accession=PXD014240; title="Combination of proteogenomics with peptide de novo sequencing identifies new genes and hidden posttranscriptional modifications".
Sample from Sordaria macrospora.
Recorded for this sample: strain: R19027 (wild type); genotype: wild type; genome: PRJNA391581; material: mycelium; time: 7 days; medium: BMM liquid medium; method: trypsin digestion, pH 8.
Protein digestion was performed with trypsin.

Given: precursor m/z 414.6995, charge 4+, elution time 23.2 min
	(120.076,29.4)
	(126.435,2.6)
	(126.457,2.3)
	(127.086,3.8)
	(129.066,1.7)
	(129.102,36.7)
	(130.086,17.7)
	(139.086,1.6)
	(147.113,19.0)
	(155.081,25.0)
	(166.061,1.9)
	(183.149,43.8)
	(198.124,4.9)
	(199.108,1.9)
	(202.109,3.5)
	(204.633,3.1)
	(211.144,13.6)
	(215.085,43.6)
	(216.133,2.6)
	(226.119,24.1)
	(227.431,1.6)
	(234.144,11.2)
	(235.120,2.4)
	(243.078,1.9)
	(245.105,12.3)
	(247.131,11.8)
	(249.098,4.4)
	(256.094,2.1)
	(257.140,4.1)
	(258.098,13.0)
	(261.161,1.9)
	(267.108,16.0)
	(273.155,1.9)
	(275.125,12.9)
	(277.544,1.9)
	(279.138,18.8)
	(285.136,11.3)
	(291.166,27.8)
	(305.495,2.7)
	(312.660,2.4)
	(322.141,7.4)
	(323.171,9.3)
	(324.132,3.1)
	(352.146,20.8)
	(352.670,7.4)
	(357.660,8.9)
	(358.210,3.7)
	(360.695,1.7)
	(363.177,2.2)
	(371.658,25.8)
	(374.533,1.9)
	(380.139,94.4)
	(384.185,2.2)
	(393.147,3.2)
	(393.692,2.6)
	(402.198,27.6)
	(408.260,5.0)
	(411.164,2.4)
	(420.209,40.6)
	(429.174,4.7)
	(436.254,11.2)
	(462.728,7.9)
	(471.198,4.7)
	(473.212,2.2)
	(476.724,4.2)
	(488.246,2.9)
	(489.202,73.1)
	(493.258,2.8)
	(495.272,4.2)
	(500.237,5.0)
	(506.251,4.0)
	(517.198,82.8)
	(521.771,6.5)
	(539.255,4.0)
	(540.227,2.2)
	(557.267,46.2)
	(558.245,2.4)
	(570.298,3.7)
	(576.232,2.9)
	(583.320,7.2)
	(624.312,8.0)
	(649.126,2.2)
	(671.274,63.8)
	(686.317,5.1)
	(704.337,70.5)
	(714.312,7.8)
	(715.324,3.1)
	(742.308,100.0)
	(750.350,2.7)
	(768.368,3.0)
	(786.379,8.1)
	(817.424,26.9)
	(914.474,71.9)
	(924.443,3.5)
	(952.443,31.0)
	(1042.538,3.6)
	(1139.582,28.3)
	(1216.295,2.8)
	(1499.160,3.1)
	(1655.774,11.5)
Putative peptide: C[Pyro-carbamidomethyl]VHHPGAPIFHEGSK, probability 70%
Neutral mass: 1654.769 Da
Peak annotations: y1 at 147.113; y2 at 234.144; y3 at 291.166; y4 at 420.209; y5 at 557.267; y5^2 at 279.138; y6 at 704.337; y6^2 at 352.670; y7 at 817.424; y8 at 914.474; y8^3 at 305.495; y9^2 at 493.258; y10 at 1042.538; y10^2 at 521.771; y11 at 1139.582; y11^2 at 570.298; b2 at 243.078; b3 at 380.139; b4 at 517.198; b6 at 671.274; b7 at 742.308; b7^2 at 371.658; b9 at 952.443; b9^2 at 476.724; y1-H2O at 129.102; y1-NH3 at 130.086; y2-H2O at 216.133; y3-H2O at 273.155; y4-H2O at 402.198; y5-H2O at 539.255; y6-H2O at 686.317; a2 at 215.085; a3 at 352.146; a4 at 489.202; a7 at 714.312; parent at 1655.774; internal PG-CO at 127.086; internal GA at 129.066; internal PG at 155.081; internal PI-CO at 183.149; internal PI at 211.144; internal PGA at 226.119; internal HP at 235.120; internal HH-CO at 247.131; internal HE-H2O at 249.098; internal FH-CO at 257.140; internal IF at 261.161; internal HE at 267.108; internal HH at 275.125; internal FH at 285.136; internal PGAP at 323.171; internal HEG at 324.132; internal PIF at 358.210; internal HPGA at 363.177; internal HEGS at 411.164; internal PGAPI at 436.254; internal FHEG at 471.198; internal PIFH at 495.272; internal PGAPIF at 583.320; internal PIFHE at 624.312